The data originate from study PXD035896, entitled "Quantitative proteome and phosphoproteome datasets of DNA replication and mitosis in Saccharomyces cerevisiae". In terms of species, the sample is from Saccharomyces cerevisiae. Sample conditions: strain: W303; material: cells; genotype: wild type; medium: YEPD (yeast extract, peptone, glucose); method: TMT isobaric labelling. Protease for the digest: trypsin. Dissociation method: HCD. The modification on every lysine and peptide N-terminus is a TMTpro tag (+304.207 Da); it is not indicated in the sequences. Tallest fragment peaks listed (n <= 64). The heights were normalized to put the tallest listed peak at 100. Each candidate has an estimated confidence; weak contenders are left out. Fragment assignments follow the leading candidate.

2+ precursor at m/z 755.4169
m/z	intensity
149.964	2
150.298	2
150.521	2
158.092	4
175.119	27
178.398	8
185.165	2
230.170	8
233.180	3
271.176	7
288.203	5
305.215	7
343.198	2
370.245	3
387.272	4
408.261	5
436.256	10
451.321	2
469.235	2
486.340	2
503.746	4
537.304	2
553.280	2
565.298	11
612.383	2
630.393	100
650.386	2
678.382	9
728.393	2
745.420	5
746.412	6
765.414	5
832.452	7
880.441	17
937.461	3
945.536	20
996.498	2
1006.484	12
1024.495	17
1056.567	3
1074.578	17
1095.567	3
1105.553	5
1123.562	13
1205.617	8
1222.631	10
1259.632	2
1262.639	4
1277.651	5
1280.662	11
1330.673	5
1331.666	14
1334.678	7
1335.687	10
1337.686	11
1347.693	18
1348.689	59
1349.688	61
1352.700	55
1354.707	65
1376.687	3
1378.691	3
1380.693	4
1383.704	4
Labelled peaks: y1 +R at 175.119, y2 +I at 288.203, y3 +V at 387.272, y4 +V at 486.340, y6 +GS at 630.393, y7 +D at 745.420, y8 +S at 832.452, y9 +L at 945.536, y10 +E at 1074.578, b1 +M at 436.256, b2 +E at 565.298, b3 +L at 678.382, b4 +S at 765.414, b5 +D at 880.441, b6 +G at 937.461, b7 +S at 1024.495, b8 +V at 1123.562, b9 +V at 1222.631, y1-NH3 at 158.092, y2-NH3 at 271.176, y3-NH3 at 370.245, y6-H2O at 612.383, y7-NH3 at 728.393, y10-H2O at 1056.567, b7-H2O at 1006.484, b8-H2O at 1105.553, a1 at 408.261, a2 at 537.304, a3 at 650.386, a7 at 996.498, a8 at 1095.567, p-H2O²⁺ at 746.412, int. GSVV at 343.198, tag ion at 305.215
Likeliest peptide: MELSDGSVVIR (near certain, 99%)
Modified residues: only the fixed ones
Calculated mass: 1508.8193 Da
Error: -0.0 ppm
Explained intensity: 48%
Bonds covered: 10 of 10
Protein match: Large ribosomal subunit protein bL31m (MRPL36, P36531)
Protein positions: 49-59
Organism: Saccharomyces cerevisiae
Order not fixed by the main ion series: none